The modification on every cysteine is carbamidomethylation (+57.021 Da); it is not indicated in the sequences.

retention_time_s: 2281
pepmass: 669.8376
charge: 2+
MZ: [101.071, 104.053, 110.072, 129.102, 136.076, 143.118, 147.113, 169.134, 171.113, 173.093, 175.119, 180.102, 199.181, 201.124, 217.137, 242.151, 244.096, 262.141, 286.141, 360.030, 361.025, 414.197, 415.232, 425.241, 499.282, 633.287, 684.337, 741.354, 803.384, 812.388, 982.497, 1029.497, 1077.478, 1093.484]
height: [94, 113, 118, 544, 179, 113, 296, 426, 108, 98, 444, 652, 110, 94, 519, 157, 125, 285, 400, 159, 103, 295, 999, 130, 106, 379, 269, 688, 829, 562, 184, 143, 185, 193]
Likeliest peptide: GDLAGIAGPGDPNGK
Est. probability: 99%
Not ruled out: none close
Modified residues: none | Monoisotopic mass: 1337.6575 Da | Precursor mass error: +2.3 ppm | Intensity explained: 44% | Backbone bonds with an ion: 8 of 14 | From protein: Helicase HerA-like C-terminal domain-containing protein (Pden_1380, A1B1T7) | Residues: 71-85 | Species: Paracoccus denitrificans
Identified fragments:
y1-H2O: 129.102
y1: 147.113
LAG internal: 242.151
b3: 286.141
b5: 414.197
y4: 415.232
y7: 684.337
y8: 741.354
y9: 812.388
y11: 982.497

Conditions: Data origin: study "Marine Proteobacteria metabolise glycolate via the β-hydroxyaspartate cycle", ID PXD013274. The sample was obtained from Paracoccus denitrificans PD1222. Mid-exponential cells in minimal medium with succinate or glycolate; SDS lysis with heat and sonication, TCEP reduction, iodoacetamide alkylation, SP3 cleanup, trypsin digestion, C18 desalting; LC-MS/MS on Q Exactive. Sample details: strain: PD1222; material: cells; time: mid-exponential phase; extract: SDS lysate, tryptic peptides (SP3). Proteins were subjected to digestion with trypsin. MS instrument: Q Exactive.